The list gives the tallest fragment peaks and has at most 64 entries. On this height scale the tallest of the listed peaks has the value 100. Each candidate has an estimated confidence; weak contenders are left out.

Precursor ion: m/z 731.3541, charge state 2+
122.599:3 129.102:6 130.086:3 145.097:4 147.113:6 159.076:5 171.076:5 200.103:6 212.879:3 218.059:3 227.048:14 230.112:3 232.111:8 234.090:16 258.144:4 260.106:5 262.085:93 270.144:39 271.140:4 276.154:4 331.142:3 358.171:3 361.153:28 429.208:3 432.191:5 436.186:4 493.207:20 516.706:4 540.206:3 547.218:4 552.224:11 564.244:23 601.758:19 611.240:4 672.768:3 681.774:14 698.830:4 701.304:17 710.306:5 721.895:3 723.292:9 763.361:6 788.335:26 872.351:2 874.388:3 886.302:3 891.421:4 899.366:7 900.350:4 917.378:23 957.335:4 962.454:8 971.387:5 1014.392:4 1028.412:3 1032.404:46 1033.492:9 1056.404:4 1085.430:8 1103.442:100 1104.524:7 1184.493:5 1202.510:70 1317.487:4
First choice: SAAQAAAQTN(+0.98)SNAAGK
Est. probability: 0.35
Alternative assignments: SAAQAAAQTNSN(+0.98)AAGK [0.25]
Fragment ions (best match):
* 1033.492 = y11+
* 962.454 = y10+
* 1104.524 = y12+
* 147.113 = y1+
* 129.102 = y1-H2O+
* 763.361 = y8+
* 159.076 = b2+
* 258.144 = y3-NH3+
* 891.421 = y9+
* 429.208 = b5+
* 358.171 = b4+
* 230.112 = b3+
* 130.086 = y1-NH3+
* 874.388 = y9-NH3+

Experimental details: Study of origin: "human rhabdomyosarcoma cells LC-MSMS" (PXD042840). Taxon: Homo sapiens. Protein cleavage by trypsin. MS/MS on Q Exactive HF, fragmentation by HCD.